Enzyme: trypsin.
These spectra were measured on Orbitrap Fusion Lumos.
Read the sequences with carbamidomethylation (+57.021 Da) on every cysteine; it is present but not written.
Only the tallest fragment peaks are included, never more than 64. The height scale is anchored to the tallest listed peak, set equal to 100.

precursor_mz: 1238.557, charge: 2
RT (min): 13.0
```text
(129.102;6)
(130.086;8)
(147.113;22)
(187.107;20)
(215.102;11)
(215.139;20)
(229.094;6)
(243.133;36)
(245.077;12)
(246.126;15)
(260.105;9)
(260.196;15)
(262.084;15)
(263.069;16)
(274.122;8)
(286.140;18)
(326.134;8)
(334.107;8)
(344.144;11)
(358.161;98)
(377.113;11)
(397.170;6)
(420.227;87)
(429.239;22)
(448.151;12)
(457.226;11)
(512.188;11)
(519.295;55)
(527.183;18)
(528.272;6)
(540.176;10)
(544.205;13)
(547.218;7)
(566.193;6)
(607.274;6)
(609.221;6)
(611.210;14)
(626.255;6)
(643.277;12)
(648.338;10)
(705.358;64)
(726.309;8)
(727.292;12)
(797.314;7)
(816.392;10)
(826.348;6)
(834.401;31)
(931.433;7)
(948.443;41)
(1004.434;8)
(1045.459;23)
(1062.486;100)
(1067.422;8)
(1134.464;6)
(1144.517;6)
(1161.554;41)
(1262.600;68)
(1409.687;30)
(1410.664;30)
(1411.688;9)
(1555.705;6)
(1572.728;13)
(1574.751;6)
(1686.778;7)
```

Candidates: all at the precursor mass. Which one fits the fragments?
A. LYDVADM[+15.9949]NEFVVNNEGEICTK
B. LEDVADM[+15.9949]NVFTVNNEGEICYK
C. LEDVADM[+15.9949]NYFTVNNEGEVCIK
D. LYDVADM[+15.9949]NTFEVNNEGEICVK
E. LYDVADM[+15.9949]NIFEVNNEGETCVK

C fits best. b and y ions matched: 4 for A, 7 for B, 16 for C, 8 for D and 1 for E.

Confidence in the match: 0.99
Fragment ions: y1-H2O (129.102) | y1-NH3 (130.086) | y1 (147.113) | int(DV-CO) (187.107) | int(DV) (215.102) | a2 (215.139) | int(NN) (229.094) | b2 (243.133) | int(ED) (245.077) | int(CI-CO) (246.126) | int(VC) (260.105) | y2 (260.196) | int(M[+15.9949]N) (262.084) | int(DM[+15.9949]) (263.069) | int(CI) (274.122) | int(DVA) (286.140) | int(EDV-H2O) (326.134) | int(ADM[+15.9949]) (334.107) | int(EDV) (344.144) | b3 (358.161) | int(DM[+15.9949]N) (377.113) | y3 (420.227) | int(ADM[+15.9949]N) (448.151) | b4 (457.226) | y4 (519.295) | int(DM[+15.9949]NY) (540.176) | y5 (648.338) | y6 (705.358) | y7-H2O (816.392) | y7 (834.401) | y8 (948.443) | y9-NH3 (1045.459) | y9 (1062.486) | y10 (1161.554) | y11 (1262.600) | y13-NH3 (1555.705) | y13 (1572.728) | y14 (1686.778)